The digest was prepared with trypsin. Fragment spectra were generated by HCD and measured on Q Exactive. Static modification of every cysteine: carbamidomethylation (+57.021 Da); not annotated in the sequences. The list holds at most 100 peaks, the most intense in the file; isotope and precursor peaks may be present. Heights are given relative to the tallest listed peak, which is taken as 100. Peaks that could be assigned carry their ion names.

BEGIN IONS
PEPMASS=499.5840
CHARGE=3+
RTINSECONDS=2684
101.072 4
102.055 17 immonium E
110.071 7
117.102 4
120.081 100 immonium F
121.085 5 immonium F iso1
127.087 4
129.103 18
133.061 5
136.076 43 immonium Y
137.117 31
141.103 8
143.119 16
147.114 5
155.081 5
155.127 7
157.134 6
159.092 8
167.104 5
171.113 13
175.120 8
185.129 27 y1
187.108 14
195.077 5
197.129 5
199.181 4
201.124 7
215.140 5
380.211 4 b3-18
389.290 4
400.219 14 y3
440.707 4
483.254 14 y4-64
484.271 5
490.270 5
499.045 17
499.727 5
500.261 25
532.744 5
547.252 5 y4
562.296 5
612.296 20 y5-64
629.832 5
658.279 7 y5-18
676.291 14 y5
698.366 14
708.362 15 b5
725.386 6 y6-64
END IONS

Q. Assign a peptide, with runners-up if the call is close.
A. K[+8.0142]NFYFLEM[+15.9949]NTR[+10.0083] [confident]

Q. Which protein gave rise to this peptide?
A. Propionyl-CoA carboxylase alpha chain, mitochondrial (PCCA, P05165, Homo sapiens), residues 343 to 353.

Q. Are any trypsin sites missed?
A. None were missed.

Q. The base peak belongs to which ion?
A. The ion immonium F accounts for m/z 120.081: the immonium ion of phenylalanine.